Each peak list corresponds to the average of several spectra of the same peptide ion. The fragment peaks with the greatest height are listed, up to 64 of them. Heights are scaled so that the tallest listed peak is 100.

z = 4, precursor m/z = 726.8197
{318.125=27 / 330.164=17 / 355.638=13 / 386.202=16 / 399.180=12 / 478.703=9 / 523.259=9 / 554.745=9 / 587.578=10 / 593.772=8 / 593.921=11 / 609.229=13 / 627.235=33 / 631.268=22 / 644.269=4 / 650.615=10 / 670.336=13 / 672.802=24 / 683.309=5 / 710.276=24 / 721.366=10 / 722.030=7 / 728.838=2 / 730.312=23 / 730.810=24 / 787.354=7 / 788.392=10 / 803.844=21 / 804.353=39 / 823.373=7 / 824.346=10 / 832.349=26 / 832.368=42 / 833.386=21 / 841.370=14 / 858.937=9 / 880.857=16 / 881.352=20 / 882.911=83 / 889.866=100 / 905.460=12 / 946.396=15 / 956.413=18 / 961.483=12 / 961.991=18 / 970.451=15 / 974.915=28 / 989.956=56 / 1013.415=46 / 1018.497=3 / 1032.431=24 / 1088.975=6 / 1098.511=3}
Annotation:
internal-TDT: 318.125
internal-TLD: 330.164
b7-H2O++: 355.638
y4: 386.202
b9++: 478.703
y5: 523.259
b11-H2O++: 554.745
y10++: 593.772
b6-H2O: 609.229
b6: 627.235
y17+++: 631.268
y11++: 644.269
y6: 670.336
y12++: 672.802
b7-H2O: 710.276
y13++: 730.312
y13++ isotope: 730.810
y14++: 803.844
y14++ isotope: 804.353
b8-H2O: 823.373
b8-NH3: 824.346
y15++: 832.368
y7: 833.386
b8: 841.370
y16-H2O++: 880.857
y16-NH3++: 881.352
y16++: 889.866
y17++: 946.396
b9: 956.413
y8: 970.451
y18++: 974.915
b10: 1013.415
y19++: 1032.431
y20++: 1088.975
Candidate: SHSSNNTLDGLN[+0.9840]GFDGTDTHYFHGGPR (confident)
Share of listed intensity explained: 70%; Cleavages seen: 17 of 26; Order not fixed by the main ion series: S1-N6, D18-T19, G24-R27

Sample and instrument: The sample comes from Zea mays. Fragmentation was done with CID.